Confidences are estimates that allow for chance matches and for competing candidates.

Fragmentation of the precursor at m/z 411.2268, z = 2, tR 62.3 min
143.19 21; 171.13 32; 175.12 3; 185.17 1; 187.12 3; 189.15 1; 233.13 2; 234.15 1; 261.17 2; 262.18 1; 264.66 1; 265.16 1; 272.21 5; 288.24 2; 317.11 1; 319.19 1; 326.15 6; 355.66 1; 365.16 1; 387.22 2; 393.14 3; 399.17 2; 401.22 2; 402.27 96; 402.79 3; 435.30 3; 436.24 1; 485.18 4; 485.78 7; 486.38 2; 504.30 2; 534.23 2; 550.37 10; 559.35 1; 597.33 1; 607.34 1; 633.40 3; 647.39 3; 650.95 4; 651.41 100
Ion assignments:
mz,ion
175.12,y1 +R
288.24,y2 +I
435.30,y3 +F
550.37,y4 +D
651.41,y5 +T
326.15,y5 2+
171.13,b2 +AV
272.21,b3 +T
387.22,b4 +D
647.39,b6 +FI
633.40,y5-H2O
143.19,a2
402.27,p-H2O 2+
436.24,y3 13C
Best candidate: AVTDFIR (very strong, 98%)
Mods: none | Formula: C37H60N10O11 | Theoretical neutral mass: 820.4443 Da | Mass error: -6.4 ppm | Bond coverage: 5 of 6 | Source protein: glucan 1,3-beta-glucosidase (AB1Y20_005445, A0AB34J4B8) | Position in protein: 349-355 | Species: Prymnesium parvum | Stretches of unproven order: A1-V2

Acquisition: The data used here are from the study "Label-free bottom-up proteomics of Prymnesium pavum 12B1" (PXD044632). The sample comes from Prymnesium parvum. Sample conditions: strain: 12B1; material: lyophilized cell pellet; extract: tryptic peptides (urea/SDS lysate). Proteins were proteolysed with trypsin. The instrument in this experiment was Orbitrap Fusion; ions were fragmented by CID. The fragment scans are low resolution (about ±0.5 m/z).